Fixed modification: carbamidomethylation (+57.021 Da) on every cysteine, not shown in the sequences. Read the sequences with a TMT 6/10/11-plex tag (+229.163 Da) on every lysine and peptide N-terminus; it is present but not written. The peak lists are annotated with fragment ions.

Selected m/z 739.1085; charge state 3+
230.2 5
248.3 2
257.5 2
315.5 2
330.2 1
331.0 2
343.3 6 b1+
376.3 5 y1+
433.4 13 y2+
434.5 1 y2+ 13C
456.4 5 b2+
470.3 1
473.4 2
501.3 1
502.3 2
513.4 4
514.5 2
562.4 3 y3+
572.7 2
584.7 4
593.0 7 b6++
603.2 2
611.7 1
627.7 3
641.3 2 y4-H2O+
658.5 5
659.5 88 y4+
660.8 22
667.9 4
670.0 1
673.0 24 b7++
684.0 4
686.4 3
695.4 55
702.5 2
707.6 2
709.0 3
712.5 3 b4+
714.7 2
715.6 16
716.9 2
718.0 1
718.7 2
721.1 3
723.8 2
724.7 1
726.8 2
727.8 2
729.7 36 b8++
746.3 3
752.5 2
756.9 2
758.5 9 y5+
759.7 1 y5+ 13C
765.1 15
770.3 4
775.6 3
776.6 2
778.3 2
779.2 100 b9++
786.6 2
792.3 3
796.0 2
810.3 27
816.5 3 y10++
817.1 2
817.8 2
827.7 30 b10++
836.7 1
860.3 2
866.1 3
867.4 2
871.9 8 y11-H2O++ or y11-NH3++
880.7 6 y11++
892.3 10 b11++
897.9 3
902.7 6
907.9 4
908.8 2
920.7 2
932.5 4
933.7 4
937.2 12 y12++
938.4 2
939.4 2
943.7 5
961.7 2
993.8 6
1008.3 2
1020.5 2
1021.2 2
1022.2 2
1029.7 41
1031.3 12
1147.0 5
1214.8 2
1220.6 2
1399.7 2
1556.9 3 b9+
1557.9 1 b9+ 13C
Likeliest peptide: LIQQDKCLVPEGK, 99%
Modifications: only the fixed ones; Precursor mass error: +1.0 ppm; Explained intensity: 51%; Protein match: Branched-chain-amino-acid aminotransferase, cytosolic (BAT2, P47176); Residues: 125-137; Species: Saccharomyces cerevisiae; Observed mass: 2214.304 Da; Residues whose order the peaks leave open: D5-K6

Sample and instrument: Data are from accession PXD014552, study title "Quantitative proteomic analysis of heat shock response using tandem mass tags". Sample source (organism): Saccharomyces cerevisiae. The sample: run type: fraction series; method: TMT 2-plex, multinotch SPS-MS3, Orbitrap Fusion; fraction: super-fraction 11. MS2 resolution: low (0.5 m/z tolerance).